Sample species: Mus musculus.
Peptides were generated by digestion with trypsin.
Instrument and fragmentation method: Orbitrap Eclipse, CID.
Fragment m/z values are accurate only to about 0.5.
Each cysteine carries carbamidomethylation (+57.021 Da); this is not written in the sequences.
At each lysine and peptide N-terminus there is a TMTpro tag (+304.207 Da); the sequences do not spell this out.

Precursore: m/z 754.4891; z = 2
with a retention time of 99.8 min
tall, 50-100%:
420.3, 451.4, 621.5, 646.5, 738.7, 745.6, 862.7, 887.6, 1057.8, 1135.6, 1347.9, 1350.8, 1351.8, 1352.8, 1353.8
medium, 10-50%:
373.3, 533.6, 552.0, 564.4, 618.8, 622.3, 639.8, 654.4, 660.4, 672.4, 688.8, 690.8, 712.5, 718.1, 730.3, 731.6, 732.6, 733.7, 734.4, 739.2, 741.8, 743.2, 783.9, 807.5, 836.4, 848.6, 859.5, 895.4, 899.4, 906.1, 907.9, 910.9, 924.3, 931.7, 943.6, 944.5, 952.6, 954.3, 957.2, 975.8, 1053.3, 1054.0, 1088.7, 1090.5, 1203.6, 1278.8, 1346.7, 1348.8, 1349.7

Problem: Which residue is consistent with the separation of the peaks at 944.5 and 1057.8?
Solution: The step is 113.3; leucine or isoleucine (L/I) has residue mass 113.1 and matches it.

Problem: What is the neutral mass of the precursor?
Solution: The expression (m/z − 1.00728) × 2 evaluates to 1506.964 Da.

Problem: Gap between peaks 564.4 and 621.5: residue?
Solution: Taking the difference yields 57.1, in agreement with glycine (G), residue mass 57.0.

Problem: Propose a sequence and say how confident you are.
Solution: DILLQGLK
Confidence: near certain, 99%
Could also be: -

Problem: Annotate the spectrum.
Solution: 420.3 (b1), 451.4 (y1), 564.4 (y2), 621.5 (y3), 622.3 (y3 M+1), 646.5 (b3), 731.6 (a4 or y4-H2O), 745.6 (prec-H2O++), 862.7 (y5), 887.6 (b5), 944.5 (b6), 975.8 (y6), 1057.8 (b7), 1088.7 (y7)

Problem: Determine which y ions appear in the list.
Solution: y1, y2, y3, y5, y6 and y7.

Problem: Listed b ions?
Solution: b1, b3, b5, b6 and b7.

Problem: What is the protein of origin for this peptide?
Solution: Serine/threonine-protein kinase VRK1 (Vrk1, Q80X41), residues 322 to 329.

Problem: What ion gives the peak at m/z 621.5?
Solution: You are looking at y3 at m/z 621.5, which corresponds to the last 3 residues (GLK), charge 1+.